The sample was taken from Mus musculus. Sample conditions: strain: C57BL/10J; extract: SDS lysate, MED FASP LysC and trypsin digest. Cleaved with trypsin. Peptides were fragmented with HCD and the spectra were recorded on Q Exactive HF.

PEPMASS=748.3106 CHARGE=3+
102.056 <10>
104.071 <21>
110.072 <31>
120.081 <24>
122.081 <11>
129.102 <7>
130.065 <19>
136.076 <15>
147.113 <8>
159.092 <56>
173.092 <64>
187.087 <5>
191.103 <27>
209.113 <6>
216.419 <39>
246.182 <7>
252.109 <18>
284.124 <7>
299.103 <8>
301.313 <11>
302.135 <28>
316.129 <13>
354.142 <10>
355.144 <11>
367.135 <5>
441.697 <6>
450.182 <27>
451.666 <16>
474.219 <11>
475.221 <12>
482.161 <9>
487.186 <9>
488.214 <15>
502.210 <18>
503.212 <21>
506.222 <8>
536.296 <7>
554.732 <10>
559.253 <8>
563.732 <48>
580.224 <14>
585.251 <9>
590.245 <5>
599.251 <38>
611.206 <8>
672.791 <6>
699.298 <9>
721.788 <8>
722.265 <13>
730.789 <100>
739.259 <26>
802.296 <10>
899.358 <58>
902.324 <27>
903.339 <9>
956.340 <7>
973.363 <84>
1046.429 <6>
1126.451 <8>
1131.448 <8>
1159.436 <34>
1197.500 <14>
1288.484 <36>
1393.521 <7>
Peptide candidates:
  ERLHGEGCEDAFPCSSTCSSK, probable
Modifications: none; Mass error: +0.5 ppm; Explained intensity: 27%; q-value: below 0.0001; Protein: Inositol polyphosphate-4-phosphatase type I A (Inpp4a, D3Z230); Taxon: Mus musculus; Precursor neutral mass: 2241.910 Da
Fragment annotation: a1 at 102.056, Imm-H at 110.072, Imm-F at 120.081, y1-H2O at 129.102, y1 at 147.113, b8(2+) at 441.697, y9(2+) at 450.182, b9(2+) at 506.222, b4 at 536.296, b10-H2O(2+) at 554.732, b10(2+) at 563.732, b11-H2O(2+) at 590.245, b11(2+) at 599.251, b12(2+) at 672.791, y7 at 699.298, y8 at 802.296, y9 at 899.358, y10 at 1046.429, b10 at 1126.451, b11 at 1197.500